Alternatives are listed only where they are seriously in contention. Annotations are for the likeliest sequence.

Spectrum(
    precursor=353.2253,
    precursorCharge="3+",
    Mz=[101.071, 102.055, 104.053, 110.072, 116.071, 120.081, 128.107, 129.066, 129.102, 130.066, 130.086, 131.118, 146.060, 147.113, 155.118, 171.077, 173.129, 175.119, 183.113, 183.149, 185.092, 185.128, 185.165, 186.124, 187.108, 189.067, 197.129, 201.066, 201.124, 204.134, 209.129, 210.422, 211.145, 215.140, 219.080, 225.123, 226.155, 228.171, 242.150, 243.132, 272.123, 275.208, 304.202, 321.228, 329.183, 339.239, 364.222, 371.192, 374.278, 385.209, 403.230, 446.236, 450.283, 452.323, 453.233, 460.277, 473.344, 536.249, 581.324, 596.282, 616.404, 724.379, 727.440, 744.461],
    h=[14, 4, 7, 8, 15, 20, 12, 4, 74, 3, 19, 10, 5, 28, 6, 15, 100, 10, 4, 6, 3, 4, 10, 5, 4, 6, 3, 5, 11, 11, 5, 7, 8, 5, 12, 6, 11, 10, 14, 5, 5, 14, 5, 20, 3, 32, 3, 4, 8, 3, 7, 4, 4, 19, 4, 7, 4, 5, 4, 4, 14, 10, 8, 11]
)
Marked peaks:
101.07,Q immonium
129.10,y1-H2O
130.09,y1-NH3
147.11,y1
173.13,a2
183.11,b2-H2O
201.12,b2
275.21,y2
364.22,y6-NH3(2+)
371.19,QE[+14.0157]V internal
374.28,y3
385.21,IQE[+14.0157] internal
473.34,y4
616.40,y5
727.44,y6-NH3
744.46,y6
Leading candidate: TVIQE[+14.0157]VVKK
Reliability: high, 90%
Other candidates: none in contention
PTMs: methylation on E5; Molecular formula: C48H88N12O14; Calculated mass: 1056.6543 Da; Precursor error: -0.2 ppm; Bond coverage: 7 of 8; From protein: Electron transfer flavoprotein subunit alpha (etfA, P94551); Organism: Bacillus subtilis; Neutral mass: 1056.654 Da; Order not fixed by the main ion series: T1-V2

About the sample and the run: Species sampled: Bacillus subtilis subsp. subtilis str. 168. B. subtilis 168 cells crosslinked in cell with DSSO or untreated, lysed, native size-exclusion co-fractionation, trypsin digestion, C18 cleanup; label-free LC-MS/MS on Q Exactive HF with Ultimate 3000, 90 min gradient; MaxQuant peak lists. Experimental condition: strain: 168. Protease used: trypsin.